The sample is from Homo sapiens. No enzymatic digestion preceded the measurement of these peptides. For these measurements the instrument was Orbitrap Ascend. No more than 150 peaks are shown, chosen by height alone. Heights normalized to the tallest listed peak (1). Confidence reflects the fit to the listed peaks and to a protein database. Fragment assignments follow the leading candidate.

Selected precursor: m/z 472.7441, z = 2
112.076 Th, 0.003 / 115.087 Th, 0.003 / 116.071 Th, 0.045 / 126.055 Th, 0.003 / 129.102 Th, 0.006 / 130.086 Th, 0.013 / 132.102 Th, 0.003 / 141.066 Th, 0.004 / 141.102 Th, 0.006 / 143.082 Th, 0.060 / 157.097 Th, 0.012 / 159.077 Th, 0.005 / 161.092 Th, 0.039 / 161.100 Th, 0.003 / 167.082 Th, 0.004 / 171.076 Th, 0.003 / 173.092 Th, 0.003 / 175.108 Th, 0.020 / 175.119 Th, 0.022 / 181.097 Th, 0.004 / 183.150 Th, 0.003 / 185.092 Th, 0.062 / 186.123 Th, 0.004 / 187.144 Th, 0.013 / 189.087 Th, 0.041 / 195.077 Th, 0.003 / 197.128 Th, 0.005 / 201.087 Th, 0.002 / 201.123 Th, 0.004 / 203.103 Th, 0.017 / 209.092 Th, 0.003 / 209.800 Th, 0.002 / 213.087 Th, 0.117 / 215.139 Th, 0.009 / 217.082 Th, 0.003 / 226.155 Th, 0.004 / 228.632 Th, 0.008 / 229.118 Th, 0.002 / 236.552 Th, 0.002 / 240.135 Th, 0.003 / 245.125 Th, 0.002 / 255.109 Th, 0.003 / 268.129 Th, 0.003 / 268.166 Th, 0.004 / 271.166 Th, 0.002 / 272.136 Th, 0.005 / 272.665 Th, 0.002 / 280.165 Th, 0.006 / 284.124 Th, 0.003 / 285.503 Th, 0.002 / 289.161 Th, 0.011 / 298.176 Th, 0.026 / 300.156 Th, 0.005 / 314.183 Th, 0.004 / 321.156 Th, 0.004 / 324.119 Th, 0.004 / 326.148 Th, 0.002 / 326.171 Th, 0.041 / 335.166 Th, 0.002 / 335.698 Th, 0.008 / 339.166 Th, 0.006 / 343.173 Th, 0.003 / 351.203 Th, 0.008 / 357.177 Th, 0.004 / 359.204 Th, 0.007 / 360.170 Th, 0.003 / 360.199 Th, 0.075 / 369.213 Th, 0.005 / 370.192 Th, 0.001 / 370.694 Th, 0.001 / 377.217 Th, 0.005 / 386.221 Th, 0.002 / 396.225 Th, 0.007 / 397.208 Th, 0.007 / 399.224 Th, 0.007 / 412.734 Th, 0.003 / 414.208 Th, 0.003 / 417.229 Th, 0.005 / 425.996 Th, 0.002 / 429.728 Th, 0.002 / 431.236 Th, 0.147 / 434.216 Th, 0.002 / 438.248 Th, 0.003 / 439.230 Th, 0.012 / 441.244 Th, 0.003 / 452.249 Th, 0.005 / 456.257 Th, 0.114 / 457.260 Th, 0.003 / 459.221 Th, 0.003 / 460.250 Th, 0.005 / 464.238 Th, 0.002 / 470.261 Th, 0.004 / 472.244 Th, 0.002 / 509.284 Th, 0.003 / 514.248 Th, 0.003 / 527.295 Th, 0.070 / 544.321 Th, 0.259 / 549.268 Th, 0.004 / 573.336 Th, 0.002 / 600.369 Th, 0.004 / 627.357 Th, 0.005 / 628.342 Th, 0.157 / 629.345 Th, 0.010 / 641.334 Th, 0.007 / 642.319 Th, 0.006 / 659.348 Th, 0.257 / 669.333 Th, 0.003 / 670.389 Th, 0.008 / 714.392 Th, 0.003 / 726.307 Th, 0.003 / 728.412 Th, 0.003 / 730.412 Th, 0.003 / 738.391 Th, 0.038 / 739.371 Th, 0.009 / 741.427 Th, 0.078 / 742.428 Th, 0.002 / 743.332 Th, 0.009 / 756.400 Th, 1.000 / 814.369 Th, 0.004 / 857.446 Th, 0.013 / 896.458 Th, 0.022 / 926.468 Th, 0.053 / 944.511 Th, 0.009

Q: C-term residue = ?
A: Arginine (R)

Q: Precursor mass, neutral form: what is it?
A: Neutral mass = 2 × (m/z − 1.00728) = 943.474 Da.

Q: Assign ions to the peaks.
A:
* 175.119 = y1 +R
* 289.161 = y2 +N
* 360.199 = y3 +A
* 431.236 = y4 +A
* 544.321 = y5 +L
* 272.665 = y5(2+)
* 659.348 = y6 +D
* 756.400 = y7 +P
* 857.446 = y8 +T
* 189.087 = b2 +ST
* 514.248 = b5 +PDL
* 272.136 = y2-NH3
* 343.173 = y3-NH3
* 414.208 = y4-NH3
* 527.295 = y5-NH3
* 641.334 = y6-H2O
* 642.319 = y6-NH3
* 738.391 = y7-H2O
* 739.371 = y7-NH3
* 370.192 = y7-NH3(2+)
* 171.076 = b2-H2O
* 268.129 = b3-H2O
* 161.092 = a2
* 115.087 = internal AA-CO
* 143.082 = internal AA
* 185.092 = internal PD-CO
* 201.123 = internal DL-CO
* 213.087 = internal PD
* 229.118 = internal DL
* 300.156 = internal DLA
* 326.171 = internal PDL
* 397.208 = internal PDLA
* 370.694 = y7-NH3(2+) iso1

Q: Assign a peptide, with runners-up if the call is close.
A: STPDLAANR (near certain, 99%)

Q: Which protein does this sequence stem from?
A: Nucleus accumbens-associated protein 1 (NACC1, Q96RE7), residues 207 to 215.

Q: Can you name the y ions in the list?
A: y1, y2, y3, y4, y5, y6, y7 and y8.

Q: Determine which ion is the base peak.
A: m/z 756.400 is y7: the last 7 residues (PDLAANR), charge 1+.